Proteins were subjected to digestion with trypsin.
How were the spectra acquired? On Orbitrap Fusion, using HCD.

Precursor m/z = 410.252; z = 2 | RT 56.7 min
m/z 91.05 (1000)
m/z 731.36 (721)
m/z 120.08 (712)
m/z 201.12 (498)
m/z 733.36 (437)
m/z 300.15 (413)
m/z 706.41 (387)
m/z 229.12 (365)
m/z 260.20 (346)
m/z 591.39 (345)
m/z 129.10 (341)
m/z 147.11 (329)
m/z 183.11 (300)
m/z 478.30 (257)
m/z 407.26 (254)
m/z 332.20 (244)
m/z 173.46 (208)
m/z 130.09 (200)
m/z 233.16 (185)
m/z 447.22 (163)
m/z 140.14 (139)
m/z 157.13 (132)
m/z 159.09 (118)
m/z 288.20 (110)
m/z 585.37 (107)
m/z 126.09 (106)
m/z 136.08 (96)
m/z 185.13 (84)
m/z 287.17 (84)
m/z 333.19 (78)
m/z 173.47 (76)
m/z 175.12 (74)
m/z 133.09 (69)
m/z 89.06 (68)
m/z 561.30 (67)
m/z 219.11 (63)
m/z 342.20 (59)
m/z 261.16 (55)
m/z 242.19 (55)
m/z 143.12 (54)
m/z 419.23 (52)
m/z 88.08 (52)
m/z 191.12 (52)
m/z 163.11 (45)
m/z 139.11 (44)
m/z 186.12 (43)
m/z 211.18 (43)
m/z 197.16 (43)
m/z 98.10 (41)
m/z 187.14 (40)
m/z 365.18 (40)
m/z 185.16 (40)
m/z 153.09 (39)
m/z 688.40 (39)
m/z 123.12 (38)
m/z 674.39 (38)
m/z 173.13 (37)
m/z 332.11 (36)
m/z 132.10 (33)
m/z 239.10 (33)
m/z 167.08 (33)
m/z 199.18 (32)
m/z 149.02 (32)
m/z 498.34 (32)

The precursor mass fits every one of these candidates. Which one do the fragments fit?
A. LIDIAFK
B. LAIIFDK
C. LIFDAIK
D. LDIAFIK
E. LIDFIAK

Answer: D

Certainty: 0.98
Annotation:
- 147.11: y(1)
- 260.20: y(2)
- 407.26: y(3)
- 478.30: y(4)
- 591.39: y(5)
- 706.41: y(6)
- 229.12: b(2)
- 342.20: b(3)
- 129.10: y(1)-18
- 130.09: y(1)-17
- 242.19: y(2)-18
- 688.40: y(6)-18
- 201.12: a(2)
- 300.15: internal DIA
- 332.20: internal IAF
- 447.22: internal DIAF
- 120.08: imm. F